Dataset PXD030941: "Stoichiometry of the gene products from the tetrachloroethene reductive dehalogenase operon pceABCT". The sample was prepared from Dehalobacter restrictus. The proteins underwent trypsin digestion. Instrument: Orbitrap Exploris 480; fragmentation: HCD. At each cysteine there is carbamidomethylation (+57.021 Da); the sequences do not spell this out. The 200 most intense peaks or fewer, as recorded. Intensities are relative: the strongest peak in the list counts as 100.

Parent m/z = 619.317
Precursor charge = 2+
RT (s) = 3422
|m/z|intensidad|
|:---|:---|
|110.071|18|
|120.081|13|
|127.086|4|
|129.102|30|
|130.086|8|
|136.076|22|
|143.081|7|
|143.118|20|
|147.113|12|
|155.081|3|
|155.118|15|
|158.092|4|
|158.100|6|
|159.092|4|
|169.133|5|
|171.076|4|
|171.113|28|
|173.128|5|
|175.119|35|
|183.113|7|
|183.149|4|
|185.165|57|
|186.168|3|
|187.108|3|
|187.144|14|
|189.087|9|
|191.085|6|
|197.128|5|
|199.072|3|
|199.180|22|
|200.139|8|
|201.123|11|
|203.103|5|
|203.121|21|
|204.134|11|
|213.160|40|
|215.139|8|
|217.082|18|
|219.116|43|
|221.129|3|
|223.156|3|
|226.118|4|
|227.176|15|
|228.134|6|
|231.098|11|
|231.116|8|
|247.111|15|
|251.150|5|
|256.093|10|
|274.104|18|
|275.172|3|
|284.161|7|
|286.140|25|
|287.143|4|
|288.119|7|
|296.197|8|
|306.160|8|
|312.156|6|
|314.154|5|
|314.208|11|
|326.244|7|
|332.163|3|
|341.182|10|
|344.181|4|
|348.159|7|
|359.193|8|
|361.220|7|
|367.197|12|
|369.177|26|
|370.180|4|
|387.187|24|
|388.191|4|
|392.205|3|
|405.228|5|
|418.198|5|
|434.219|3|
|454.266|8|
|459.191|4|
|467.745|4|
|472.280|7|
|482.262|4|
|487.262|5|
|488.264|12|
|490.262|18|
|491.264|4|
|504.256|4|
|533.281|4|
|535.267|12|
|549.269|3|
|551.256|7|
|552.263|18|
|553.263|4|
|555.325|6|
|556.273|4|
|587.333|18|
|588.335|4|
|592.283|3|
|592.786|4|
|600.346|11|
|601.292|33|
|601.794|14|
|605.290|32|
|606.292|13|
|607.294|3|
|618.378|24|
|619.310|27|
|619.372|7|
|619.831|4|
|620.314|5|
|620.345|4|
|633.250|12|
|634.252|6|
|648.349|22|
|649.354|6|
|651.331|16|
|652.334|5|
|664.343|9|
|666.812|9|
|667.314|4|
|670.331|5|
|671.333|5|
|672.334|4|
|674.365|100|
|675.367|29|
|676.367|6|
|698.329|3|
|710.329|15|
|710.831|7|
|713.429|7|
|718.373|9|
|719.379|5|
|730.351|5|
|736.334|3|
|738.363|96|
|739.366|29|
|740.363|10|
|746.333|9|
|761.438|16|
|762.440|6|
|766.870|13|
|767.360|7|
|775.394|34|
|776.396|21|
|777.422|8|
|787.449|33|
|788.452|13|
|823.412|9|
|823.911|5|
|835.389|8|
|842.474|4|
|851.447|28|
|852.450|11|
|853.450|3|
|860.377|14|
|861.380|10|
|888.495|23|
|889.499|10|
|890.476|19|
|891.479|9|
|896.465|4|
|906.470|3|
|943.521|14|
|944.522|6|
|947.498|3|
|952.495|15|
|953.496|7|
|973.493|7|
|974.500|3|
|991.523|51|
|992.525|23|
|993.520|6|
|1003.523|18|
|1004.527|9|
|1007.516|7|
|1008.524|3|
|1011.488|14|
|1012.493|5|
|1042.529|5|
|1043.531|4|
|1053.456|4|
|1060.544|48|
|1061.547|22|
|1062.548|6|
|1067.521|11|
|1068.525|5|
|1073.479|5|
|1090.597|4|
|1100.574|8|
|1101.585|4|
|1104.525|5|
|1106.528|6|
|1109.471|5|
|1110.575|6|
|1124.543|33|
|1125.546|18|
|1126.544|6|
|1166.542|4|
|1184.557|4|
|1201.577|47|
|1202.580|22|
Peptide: IGDTISVM(ox)VMR [probable]; or IGDTISVMVM(ox)R [outside chance]
These differ only in where the modification sits.
Modified residues: oxidation on M8; Formula: C51H92N14O17S2; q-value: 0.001; Species: Dehalobacter restrictus; Observed mass: 1236.619 Da
Fragment assignments, taking the likeliest candidate:
y6-64	674.365
y6	738.363
y10-64	1060.544
y1	175.119
y7-64	787.449
y10	1124.543
y6-64 13C	675.367
y6 13C	739.366
y7	851.447
b2	171.113
b4-18	369.177
b3	286.140
b4	387.187
y8-64	888.495
y10-64 13C	1061.547
a2	143.118
y10 13C	1125.546
y9-64	1003.523
y4	552.263
internal GDT	274.104
y5-64	587.333
y5	651.331
y8	952.495
y7-64 13C	788.452
y4-64	488.264
y7 13C	852.450
y9	1067.521
y8-64 13C	889.499
internal GDT-18	256.093
y6 13C2	740.363
y9-64 13C	1004.527
a4	359.193
y2	306.160
y8 13C	953.496
y10 13C2	1126.544
y10-64 13C2	1062.548
y10-18	1106.528
y6-64 13C2	676.367
y3	405.228
y9 13C	1068.525
y5 13C	652.334
y4 13C	553.263
b5-18	482.262
b3 13C	287.143
y1-17	158.092
b4 13C	388.191
y8-18^2	467.745
b4-18 13C	370.180
y5-64 13C	588.335
y7 13C2	853.450
Probable second peptide in the scan: IVILSMPMSRPEHYGK [z=3] - y1 147.113, y2 204.134, b2 213.160, b3 326.244, y3 367.197, y4 504.256, y6 730.351, y9 1104.525, y10 1201.577